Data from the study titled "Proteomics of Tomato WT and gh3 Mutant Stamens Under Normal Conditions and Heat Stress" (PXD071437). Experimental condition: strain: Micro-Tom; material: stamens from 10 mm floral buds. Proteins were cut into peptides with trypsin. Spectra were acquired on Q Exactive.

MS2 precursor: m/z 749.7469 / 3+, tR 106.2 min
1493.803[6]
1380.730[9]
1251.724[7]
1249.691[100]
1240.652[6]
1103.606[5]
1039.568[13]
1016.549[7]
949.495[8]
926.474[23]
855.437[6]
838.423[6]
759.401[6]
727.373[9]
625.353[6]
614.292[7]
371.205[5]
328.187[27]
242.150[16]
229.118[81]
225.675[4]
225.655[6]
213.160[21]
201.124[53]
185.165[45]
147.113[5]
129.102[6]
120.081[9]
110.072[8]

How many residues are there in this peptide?
Residue count: 21.

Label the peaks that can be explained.
110.072 (Imm-H) | 129.102 (y1-18) | 147.113 (y1) | 185.165 (LV-28 internal) | 201.124 (a2) | 213.160 (LV internal) | 229.118 (b2) | 242.150 (QL internal) | 328.187 (b3) | 371.205 (y3) | 614.292 (y5) | 625.353 (y11^2+) | 727.373 (y6) | 855.437 (y7) | 926.474 (y8) | 1039.568 (y9) | 1249.691 (y11) | 1380.730 (y12) | 1493.803 (y13)

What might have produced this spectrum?
DLVLGQGALMPLLAQLNEHSK - 0.99

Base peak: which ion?
What appears at m/z 1249.691 is y11, namely the last 11 residues (PLLAQLNEHSK), charge 1+.